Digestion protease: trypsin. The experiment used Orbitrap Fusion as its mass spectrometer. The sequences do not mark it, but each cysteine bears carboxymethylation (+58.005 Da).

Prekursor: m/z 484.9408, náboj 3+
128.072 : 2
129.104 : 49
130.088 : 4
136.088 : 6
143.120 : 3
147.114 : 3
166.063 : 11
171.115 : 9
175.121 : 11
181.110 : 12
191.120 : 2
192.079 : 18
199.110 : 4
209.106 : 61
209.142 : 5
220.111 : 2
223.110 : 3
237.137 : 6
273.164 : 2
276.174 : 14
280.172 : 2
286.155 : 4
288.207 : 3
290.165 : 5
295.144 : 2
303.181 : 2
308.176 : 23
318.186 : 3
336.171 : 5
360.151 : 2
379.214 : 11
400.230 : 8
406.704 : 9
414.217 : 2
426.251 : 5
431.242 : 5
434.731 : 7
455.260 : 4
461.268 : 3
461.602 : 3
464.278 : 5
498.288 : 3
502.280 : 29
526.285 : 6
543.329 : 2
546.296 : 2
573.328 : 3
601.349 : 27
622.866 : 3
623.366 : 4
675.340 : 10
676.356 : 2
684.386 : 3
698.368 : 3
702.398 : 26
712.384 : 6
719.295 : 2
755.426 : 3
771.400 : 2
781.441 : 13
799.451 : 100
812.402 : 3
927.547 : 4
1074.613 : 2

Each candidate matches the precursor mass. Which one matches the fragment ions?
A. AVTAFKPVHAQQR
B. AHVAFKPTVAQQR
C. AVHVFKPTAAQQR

B fits best.

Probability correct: 99%
Peak identities: 175.121 is y1, 303.181 is y2, 431.242 is y3, 502.280 is y4, 601.349 is y5, 702.398 is y6, 799.451 is y7, 400.230 is y7++, 927.547 is y8, 464.278 is y8++, 1074.613 is y9, 573.328 is y10++, 622.866 is y11++, 461.268 is y12+++, 209.106 is b2, 308.176 is b3, 379.214 is b4, 526.285 is b5, 286.155 is y2-NH3, 414.217 is y3-NH3, 684.386 is y6-H2O, 781.441 is y7-H2O, 290.165 is b3-H2O, 181.110 is a2, 498.288 is a5, 143.120 is internal VA-CO, 171.115 is internal VA, 199.110 is internal PT, 209.142 is internal HV-CO, 237.137 is internal HV, 276.174 is internal FK, 318.186 is internal VAF, 461.602 is y12+++ M+1, 623.366 is y11++ M+1